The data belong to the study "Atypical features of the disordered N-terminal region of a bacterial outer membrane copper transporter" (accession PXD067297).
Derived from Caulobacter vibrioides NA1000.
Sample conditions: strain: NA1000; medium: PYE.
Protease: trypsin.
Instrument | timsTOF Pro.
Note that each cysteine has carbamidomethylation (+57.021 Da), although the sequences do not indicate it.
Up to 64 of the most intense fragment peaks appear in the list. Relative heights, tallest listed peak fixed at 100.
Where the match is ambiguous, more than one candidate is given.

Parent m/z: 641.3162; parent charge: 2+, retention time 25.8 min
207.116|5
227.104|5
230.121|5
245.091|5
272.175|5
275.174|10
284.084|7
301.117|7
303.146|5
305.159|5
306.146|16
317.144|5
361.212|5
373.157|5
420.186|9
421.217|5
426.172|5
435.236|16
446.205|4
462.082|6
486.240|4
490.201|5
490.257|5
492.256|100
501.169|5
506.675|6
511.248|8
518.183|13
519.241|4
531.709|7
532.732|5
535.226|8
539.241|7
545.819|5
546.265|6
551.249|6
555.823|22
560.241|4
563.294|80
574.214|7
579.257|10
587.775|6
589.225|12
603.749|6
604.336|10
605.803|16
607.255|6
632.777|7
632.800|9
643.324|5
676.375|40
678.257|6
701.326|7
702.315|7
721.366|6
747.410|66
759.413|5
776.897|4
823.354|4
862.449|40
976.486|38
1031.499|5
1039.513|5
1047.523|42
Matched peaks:
207.116 a2
301.117 int AND
306.146 b3
420.186 b4
435.236 y3
492.256 y4
518.183 b5-NH3
546.265 y5-NH3
563.294 y5
589.225 b6-NH3
605.803 y11²⁺
632.800 prec-NH3²⁺
676.375 y6
701.326 b7-H2O
702.315 b7-NH3
747.410 y7
862.449 y8
976.486 y9
1047.523 y10
Suggested sequence: AYANDALAGPYR (0.99)
Mods: none | Elemental formula: C57H84N16O18 | Calculated monoisotopic mass: 1280.6149 Da | Error: +2.3 ppm | Explained intensity: 66% | Backbone bonds with an ion: 9 of 11 | Protein's organism: Caulobacter vibrioides | Observed mass: 1280.618 Da | Stretches of unproven order: P10-R12